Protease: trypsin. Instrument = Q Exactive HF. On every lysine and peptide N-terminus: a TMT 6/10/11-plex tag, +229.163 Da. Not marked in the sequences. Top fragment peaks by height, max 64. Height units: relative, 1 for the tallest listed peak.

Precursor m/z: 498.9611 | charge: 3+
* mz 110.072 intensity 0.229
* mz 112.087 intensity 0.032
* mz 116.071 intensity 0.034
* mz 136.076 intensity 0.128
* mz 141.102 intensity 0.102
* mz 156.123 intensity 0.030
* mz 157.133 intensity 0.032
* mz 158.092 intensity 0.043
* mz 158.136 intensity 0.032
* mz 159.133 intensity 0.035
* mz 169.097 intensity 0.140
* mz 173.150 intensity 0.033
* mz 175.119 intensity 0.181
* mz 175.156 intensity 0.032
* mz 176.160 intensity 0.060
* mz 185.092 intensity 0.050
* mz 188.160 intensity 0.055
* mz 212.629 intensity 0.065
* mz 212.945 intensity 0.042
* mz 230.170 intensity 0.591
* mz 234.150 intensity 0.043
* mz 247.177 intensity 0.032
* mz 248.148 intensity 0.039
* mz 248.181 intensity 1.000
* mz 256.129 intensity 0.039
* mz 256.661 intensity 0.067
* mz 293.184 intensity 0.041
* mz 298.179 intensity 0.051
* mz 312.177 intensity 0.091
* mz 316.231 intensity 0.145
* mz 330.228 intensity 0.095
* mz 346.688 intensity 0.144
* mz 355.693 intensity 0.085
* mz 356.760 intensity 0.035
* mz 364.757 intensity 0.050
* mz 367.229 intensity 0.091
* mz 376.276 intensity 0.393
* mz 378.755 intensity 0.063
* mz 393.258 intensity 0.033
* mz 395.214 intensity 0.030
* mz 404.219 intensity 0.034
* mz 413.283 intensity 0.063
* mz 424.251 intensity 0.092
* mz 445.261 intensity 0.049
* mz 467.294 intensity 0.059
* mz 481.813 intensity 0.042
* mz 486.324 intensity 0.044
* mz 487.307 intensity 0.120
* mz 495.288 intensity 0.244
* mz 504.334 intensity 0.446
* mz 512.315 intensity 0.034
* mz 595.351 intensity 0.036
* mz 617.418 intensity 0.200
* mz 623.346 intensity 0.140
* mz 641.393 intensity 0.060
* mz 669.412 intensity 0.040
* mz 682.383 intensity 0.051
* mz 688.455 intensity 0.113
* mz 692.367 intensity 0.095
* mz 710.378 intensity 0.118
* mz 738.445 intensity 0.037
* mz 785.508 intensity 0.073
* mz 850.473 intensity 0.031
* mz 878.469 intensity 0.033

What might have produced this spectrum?
HGAQSPALQK, high, 99%

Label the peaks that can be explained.
Imm-H 110.07
internal PA-CO 141.10
internal PA 169.10
internal SP 185.09
b2²⁺ 212.63
cleaved tag 230.17
b3²⁺ 248.15
internal SPA 256.13
b4²⁺ 312.18
b5-H2O²⁺ 346.69
b5²⁺ 355.69
b1 367.23
y1 376.28
y5²⁺ 393.26
b6-H2O²⁺ 395.21
b6²⁺ 404.22
b2 424.25
a3 467.29
y2-H2O 486.32
y2-NH3 487.31
b3 495.29
y2 504.33
a4 595.35
y3 617.42
b4 623.35
a5 682.38
y4 688.46
b5-H2O 692.37
b5 710.38
y5 785.51
a7 850.47
b7 878.47

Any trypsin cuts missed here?
Missed cleavages: none.

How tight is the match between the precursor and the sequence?
m/z (calc) = 498.9646; error = -7.0 ppm.